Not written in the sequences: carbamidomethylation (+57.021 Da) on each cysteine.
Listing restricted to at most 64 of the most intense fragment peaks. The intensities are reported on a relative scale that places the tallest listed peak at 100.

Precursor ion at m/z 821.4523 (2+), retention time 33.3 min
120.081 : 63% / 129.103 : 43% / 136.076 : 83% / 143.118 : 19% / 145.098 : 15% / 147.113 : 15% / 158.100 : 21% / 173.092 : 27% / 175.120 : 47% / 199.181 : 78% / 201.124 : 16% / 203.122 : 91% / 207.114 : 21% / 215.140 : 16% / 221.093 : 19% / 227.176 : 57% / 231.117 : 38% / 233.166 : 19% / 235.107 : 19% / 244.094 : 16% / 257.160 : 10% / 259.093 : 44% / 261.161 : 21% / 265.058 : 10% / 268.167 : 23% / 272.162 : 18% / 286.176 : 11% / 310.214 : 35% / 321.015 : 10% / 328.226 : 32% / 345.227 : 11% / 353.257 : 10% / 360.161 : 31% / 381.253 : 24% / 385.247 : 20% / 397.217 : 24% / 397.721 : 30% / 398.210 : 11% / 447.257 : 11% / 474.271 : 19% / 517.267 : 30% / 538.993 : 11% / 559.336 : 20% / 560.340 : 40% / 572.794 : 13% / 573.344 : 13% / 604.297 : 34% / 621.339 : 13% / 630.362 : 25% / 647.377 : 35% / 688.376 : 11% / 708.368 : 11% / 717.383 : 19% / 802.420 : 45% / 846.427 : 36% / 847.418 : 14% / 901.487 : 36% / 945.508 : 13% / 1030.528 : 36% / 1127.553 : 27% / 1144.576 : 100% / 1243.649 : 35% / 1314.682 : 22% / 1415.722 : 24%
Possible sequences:
1. ILTAVNEVNEQQKR (prob. 99%)
PTMs: none
Chemical formula: C69H120N22O24
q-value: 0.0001
Protein match: UDP-glucose 6-dehydrogenase (tuaD, Q1Q302)
Species: Kuenenia stuttgartiensis
Measured neutral mass: 1640.890 Da
Assignments:
- y1+, 175.120
- a2+, 199.181
- b2+, 227.176
- internal LTA-H2O, 268.167
- internal TAV, 272.162
- internal LTA, 286.176
- b3-H2O+, 310.214
- b3+, 328.226
- b4-H2O+, 381.253
- internal LTAV, 385.247
- y4+, 559.336
- y9++, 572.794
- y5+, 688.376
- y12++, 708.368
- y6+, 802.420
- y7+, 901.487
- y8+, 1030.528
- y9-NH3+, 1127.553
- y9+, 1144.576
- y10+, 1243.649
- y11+, 1314.682
- y12+, 1415.722

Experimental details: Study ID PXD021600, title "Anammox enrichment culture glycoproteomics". Species listed for the study: Candidatus Kuenenia stuttgartensis and Candidatus Brocadia sapporoensis. Bead-beating lysis, TCA precipitation, reduction/alkylation, trypsin digestion, HLB desalting, optional ZIC glycopeptide enrichment or in-gel digestion; nanoLC C18 on Q Exactive Plus, DDA top10 (MS2 17K or 140K resolution). Sample details: material: enrichment culture biomass. Protein digestion was performed with trypsin. Dissociation method: HCD.